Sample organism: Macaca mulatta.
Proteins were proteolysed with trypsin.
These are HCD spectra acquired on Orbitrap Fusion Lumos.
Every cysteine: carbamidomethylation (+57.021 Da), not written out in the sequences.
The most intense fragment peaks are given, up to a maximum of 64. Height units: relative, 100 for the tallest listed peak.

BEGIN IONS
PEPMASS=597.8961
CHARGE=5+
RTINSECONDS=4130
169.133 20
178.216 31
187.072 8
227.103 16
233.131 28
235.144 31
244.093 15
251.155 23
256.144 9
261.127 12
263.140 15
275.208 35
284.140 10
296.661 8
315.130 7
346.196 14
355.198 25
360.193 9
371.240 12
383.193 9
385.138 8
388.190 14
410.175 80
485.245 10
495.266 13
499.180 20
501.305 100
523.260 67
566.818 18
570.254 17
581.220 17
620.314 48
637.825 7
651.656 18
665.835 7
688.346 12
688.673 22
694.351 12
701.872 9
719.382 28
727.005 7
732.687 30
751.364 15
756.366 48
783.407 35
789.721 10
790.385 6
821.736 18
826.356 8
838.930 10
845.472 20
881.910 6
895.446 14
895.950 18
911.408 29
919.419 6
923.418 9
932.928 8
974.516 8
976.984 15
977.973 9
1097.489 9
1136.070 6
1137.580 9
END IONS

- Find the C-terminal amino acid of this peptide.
  K = lysine.

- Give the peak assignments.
  m/z 187.072: internal-AD
m/z 227.103: internal-PE
m/z 233.131: internal-M(ox)L-CO
m/z 235.144: a2+
m/z 244.093: internal-DQ
m/z 251.155: y4++
m/z 261.127: internal-M(ox)L
m/z 263.140: b2+
m/z 275.208: y2+
m/z 315.130: internal-ADQ
m/z 355.198: internal-PEK
m/z 360.193: internal-VM(ox)L
m/z 383.193: internal-PVAD
m/z 410.175: b3+
m/z 495.266: a4+
m/z 501.305: y4+
m/z 523.260: b4+
m/z 620.314: b5+
m/z 637.825: y11++
m/z 651.656: y16+++
m/z 694.351: y17+++
m/z 701.872: y12++
m/z 719.382: b6+
m/z 732.687: y18+++
m/z 756.366: y19+++
m/z 821.736: y21+++
m/z 845.472: y8+
m/z 895.446: y15++
m/z 895.950: y15++ isotope
m/z 974.516: y9+
m/z 976.984: y16++
m/z 1137.580: y10+

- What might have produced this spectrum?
  1. YVM(ox)LPVADQYNCIKHYEGSTVPEKK, secure

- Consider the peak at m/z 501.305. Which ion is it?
  mz=501.305; ion=y4+; description=the last 4 residues (PEKK), charge 1+

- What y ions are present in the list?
  y2, y4, y8, y9, y10, y11, y12, y15, y16, y17, y18, y19 and y21.

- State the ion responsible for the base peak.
  The signal at m/z 501.305 corresponds to y4+, namely the last 4 residues (PEKK), charge 1+.

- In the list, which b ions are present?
  b2, b3, b4, b5 and b6.